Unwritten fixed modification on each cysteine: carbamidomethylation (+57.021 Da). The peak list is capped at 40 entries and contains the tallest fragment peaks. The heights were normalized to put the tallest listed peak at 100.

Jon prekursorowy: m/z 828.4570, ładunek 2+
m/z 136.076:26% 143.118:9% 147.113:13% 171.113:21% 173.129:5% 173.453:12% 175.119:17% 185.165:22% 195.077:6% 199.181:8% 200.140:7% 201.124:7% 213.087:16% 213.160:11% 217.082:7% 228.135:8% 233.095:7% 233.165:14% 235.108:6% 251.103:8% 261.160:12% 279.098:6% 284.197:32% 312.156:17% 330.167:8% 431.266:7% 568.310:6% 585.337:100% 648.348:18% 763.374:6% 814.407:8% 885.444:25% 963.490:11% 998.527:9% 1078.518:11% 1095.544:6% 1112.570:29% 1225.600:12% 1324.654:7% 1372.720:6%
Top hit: AVLFINLANDPAIER
Assignment confidence: 0.99
Lower-ranked matches: nothing close
Elemental formula: C75H122N20O22; Mass error: -2.9 ppm; Share of listed intensity explained: 65%; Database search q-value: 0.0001; From protein: V-type ATP synthase beta chain (atpB, Q8RI79); Location: 207-221; Protein's organism: Fusobacterium nucleatum; Neutral mass: 1654.899 Da; Order not fixed by the main ion series: A1-V2, N9-D10, P11-E14
Peaks accounted for:
  143.118 a2
  171.113 b2
  175.119 y1
  185.165 internal VL-CO
  200.140 internal IN-CO
  213.087 internal DP
  213.160 internal VL
  228.135 internal IN
  233.165 internal LF-CO
  261.160 internal LF
  284.197 b3
  431.266 b4
  568.310 y5-NH3
  585.337 y5
  814.407 y7
  885.444 y8
  998.527 y9
  1095.544 y10-NH3
  1112.570 y10
  1372.720 y12
Apparently also in the isolation window: ETVVFDTVDWSVTR/2 at m/z 827.41, with b3 330.167, y5 648.348, y6 763.374, y8 963.490, y9 1078.518, y11 1324.654

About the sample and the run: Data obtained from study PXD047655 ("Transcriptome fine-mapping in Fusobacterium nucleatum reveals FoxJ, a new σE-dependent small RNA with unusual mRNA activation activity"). This sample is of Fusobacterium nucleatum subsp. nucleatum ATCC 23726 origin. The sample: strain: ATCC 23726; material: cells; genome: NZ_CP028109.1. Protein cleavage by trypsin. Fragmentation by HCD; spectra measured on Orbitrap Fusion.